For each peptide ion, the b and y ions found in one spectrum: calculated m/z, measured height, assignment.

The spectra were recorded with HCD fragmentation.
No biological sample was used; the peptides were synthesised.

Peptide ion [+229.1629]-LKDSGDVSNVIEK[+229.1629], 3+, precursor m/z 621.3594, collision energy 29
376.276 → 23 (y1)
423.232 → 13 (b6 2+)
471.349 → 6 (b2)
472.766 → 10 (b7 2+)
505.318 → 65 (y2)
516.282 → 6 (b8 2+)
573.304 → 19 (b9 2+)
586.376 → 3 (b3)
618.402 → 100 (y3)
622.838 → 39 (b10 2+)
717.471 → 13 (y4)
831.514 → 10 (y5)
845.457 → 16 (b6)
918.546 → 10 (y6)
944.525 → 10 (b7)
1031.557 → 6 (b8)
1145.600 → 6 (b9)
1244.668 → 3 (b10)

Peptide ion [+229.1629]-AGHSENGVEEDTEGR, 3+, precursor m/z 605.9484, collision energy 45
175.119 → 22 (y1)
232.140 → 47 (y2)
248.147 → 76 (b3 2+)
291.664 → 38 (b4 2+)
301.207 → 25 (b1)
356.185 → 15 (b5 2+)
358.229 → 100 (b2)
361.183 → 8 (y3)
413.206 → 13 (b6 2+)
441.717 → 26 (b7 2+)
462.231 → 52 (y4)
495.288 → 51 (b3)
577.258 → 18 (y5)
582.320 → 12 (b4)
706.300 → 18 (y6)
711.362 → 5 (b5)
825.405 → 4 (b6)
835.343 → 24 (y7)
882.427 → 3 (b7)
934.411 → 4 (y8)
991.433 → 7 (y9)
1105.476 → 4 (y10)

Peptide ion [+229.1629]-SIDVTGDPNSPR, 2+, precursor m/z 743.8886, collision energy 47
175.119 → 21 (y1)
272.172 → 31 (y2)
317.202 → 54 (b1)
359.204 → 7 (y3)
430.286 → 12 (b2)
473.247 → 3 (y4)
545.313 → 71 (b3)
570.299 → 100 (y5)
644.382 → 9 (b4)
745.429 → 3 (b5)
802.451 → 2 (b6)
917.478 → 9 (b7)
942.464 → 2 (y9)

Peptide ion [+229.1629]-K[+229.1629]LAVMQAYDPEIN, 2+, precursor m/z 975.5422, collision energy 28
133.061 → 2 (y1)
246.145 → 7 (y2)
472.240 → 35 (y4)
565.362 → 10 (b6 2+)
587.267 → 5 (y5)
587.428 → 5 (b1)
600.881 → 16 (b7 2+)
682.412 → 11 (b8 2+)
700.512 → 2 (b2)
739.926 → 100 (b9 2+)
750.330 → 1 (y6)
771.549 → 4 (b3)
788.452 → 3 (b10 2+)
852.973 → 45 (b11 2+)
870.618 → 6 (b4)
909.515 → 18 (b12 2+)
1001.658 → 5 (b5)
1129.717 → 4 (b6)
1200.754 → 6 (b7)
1363.817 → 7 (b8)
1478.844 → 18 (b9)

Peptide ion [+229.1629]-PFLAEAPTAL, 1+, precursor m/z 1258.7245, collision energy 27
401.239 → 4 (y4)
472.277 → 3 (y5)
474.291 → 12 (b2)
587.375 → 29 (b3)
658.413 → 26 (b4)
787.455 → 60 (b5)
858.492 → 100 (b6)
1056.593 → 3 (b8)
1127.630 → 6 (b9)

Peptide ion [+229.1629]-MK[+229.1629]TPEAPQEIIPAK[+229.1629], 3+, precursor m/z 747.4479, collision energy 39
272.686 → 8 (y3 2+)
359.738 → 3 (b2 2+)
361.211 → 3 (b1)
376.276 → 28 (y1)
410.262 → 8 (b3 2+)
447.313 → 12 (y2)
523.309 → 40 (b5 2+)
544.366 → 100 (y3)
558.828 → 31 (b6 2+)
607.354 → 8 (b7 2+)
657.450 → 13 (y4)
671.384 → 24 (b8 2+)
718.469 → 5 (b2)
735.905 → 39 (b9 2+)
770.534 → 4 (y5)
792.447 → 6 (b10 2+)
819.516 → 6 (b3)
899.576 → 2 (y6)
1045.612 → 7 (b5)
1116.649 → 8 (b6)
1124.688 → 1 (y8)

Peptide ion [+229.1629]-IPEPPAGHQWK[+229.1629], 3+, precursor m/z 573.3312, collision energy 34
343.254 → 56 (b1)
345.710 → 2 (y3 2+)
376.276 → 34 (y1)
414.240 → 20 (y4 2+)
440.307 → 2 (b2)
442.751 → 9 (y5 2+)
478.269 → 1 (y6 2+)
514.790 → 21 (b8 2+)
526.796 → 9 (y7 2+)
562.355 → 72 (y2)
569.350 → 71 (b3)
575.322 → 100 (y8 2+)
578.819 → 24 (b9 2+)
666.402 → 5 (b4)
671.859 → 2 (b10 2+)
688.370 → 13 (y10 2+)
690.414 → 38 (y3)
827.473 → 3 (y4)
834.492 → 8 (b6)
884.494 → 4 (y5)
891.514 → 22 (b7)
955.531 → 3 (y6)
1028.573 → 3 (b8)
1052.584 → 4 (y7)
1149.637 → 1 (y8)